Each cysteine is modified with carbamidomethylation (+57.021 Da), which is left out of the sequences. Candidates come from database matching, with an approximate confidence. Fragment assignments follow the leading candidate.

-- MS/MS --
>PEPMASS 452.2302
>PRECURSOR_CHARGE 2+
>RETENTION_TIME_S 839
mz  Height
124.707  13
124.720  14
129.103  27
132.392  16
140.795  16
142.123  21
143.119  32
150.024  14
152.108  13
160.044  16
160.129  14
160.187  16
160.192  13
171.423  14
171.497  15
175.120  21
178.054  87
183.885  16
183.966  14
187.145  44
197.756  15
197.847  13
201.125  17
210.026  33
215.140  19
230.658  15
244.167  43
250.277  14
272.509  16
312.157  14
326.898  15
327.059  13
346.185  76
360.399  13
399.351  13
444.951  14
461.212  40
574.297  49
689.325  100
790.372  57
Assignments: 175.120 [y1]; 187.145 [a2]; 215.140 [b2]; 312.157 [b3-H2O]; 574.297 [y5]; 689.325 [y6]; 790.372 [y7]
Sequence: ITDVGENR - very likely
Modified residues: none; Elemental formula: C36H62N12O15; Theoretical neutral mass: 902.4458 Da; Intensity explained: 30%; Backbone bonds with an ion: 4 of 7; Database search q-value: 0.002; Source protein: Cupin domain protein (KsCSTR_00720, Q1PV69); Organism: Kuenenia stuttgartiensis; Measured neutral mass: 902.446 Da

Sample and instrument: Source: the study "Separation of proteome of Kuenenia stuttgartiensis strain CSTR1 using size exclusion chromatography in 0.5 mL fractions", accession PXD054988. Source species: Candidatus Kuenenia stuttgartensis. Digestion protease: trypsin. Fragmentation by HCD; spectra measured on Orbitrap Fusion.